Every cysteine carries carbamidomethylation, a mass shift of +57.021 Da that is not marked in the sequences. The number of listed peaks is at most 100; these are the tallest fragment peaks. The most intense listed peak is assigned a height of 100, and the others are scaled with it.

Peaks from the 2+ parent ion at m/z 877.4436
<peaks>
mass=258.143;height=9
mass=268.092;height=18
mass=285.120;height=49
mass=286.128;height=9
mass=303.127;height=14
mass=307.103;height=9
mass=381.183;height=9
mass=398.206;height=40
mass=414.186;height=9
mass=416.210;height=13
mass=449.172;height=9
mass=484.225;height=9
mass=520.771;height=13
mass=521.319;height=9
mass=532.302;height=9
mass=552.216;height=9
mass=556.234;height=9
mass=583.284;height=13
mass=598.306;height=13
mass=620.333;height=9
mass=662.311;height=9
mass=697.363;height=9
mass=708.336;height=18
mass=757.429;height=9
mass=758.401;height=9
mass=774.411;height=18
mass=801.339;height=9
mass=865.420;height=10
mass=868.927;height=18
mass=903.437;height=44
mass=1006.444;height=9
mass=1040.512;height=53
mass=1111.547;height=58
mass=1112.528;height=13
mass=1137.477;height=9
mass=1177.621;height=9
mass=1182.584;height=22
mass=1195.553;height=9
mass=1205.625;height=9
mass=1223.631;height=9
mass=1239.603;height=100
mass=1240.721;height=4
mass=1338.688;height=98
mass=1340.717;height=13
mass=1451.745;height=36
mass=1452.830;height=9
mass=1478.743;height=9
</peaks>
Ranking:
1. NSTLVGAAHEELQQTR, high, 99%
Monoisotopic mass: 1752.8755 Da
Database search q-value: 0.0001
Measured neutral mass: 1752.873 Da
Assigned peaks: 285.12: b3-H2O; 303.13: b3; 398.21: b4-H2O; 416.21: b4; 583.28: y10-NH3++; 697.36: b8-NH3; 774.41: y6; 868.93: precursor-NH3++; 903.44: y7; 1040.51: y8; 1111.55: y9; 1182.58: y10; 1239.60: y11; 1338.69: y12; 1451.75: y13; 1478.74: b14

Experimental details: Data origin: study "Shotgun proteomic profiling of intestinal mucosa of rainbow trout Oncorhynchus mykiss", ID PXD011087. Origin (species): Oncorhynchus mykiss. The sample: material: posterior intestinal mucosa; treatment: mock exposure (sterile tryptic soya broth); time: 3 days post exposure; extract: FASP tryptic digest. Cleavage enzyme: trypsin. Spectra from TripleTOF 5600.